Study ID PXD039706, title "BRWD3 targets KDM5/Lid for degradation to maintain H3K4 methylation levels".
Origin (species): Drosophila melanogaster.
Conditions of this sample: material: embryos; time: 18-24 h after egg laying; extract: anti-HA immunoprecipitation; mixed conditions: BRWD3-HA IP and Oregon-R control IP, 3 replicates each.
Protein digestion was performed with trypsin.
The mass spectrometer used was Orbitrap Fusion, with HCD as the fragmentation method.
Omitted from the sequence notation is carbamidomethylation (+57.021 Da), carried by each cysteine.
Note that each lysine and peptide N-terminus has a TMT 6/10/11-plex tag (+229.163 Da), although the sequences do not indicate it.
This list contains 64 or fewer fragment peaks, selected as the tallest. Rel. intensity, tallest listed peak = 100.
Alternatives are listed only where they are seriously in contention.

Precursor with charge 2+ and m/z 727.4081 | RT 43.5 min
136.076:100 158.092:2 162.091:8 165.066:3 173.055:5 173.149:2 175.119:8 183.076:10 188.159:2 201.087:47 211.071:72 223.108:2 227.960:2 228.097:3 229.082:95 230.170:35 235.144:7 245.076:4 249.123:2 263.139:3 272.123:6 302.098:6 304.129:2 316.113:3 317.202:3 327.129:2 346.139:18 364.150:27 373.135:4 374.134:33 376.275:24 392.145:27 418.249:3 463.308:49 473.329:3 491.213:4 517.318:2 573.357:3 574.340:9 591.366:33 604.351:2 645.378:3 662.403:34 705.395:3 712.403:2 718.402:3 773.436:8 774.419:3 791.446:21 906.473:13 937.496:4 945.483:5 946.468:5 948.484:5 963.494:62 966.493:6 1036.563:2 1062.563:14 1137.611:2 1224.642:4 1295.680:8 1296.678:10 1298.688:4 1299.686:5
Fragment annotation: 175.119 (y1 +R), 937.496 (y9), 1036.563 (y10 +V), 1137.611 (y11 +T), 317.202 (b1 +S), 418.249 (b2 +T), 517.318 (b3 +V), 604.351 (b4 +S), 705.395 (b5 +T), 966.493 (b8 +SSS), 158.092 (y1-NH3), 774.419 (b6-H2O), 948.484 (b8-H2O), 718.402 (prec-H2O²⁺), 230.170 (intact tag)
Leading candidate: STVSTSSSIISR
Assignment confidence: fairly high, 90%
Modifications: only the fixed ones
Chemical formula: C57[13C]4H109N16[15N]O23
Calculated monoisotopic mass: 1452.7987 Da
Precursor error: +2.0 ppm
Share of listed intensity explained: 9%
Bonds covered: 7 of 11
Precursor neutral mass: 1452.802 Da
Residues whose order the peaks leave open: I9-S11